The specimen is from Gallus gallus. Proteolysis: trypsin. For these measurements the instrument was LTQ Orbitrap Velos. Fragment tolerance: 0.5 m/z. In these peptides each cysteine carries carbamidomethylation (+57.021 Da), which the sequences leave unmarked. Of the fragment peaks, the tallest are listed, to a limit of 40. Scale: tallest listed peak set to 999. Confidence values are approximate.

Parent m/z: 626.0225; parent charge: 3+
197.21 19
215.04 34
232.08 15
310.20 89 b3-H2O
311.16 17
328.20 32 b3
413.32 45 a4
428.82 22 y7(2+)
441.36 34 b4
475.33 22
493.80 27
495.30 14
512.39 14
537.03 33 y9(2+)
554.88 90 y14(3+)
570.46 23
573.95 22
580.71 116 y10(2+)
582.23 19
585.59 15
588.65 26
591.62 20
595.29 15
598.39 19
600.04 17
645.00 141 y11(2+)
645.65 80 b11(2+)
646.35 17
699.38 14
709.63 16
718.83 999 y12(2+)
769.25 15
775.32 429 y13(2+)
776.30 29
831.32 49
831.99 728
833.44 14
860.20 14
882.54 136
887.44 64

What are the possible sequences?
ITLIFESSEIRLLEGR
Reliability: firm, 99%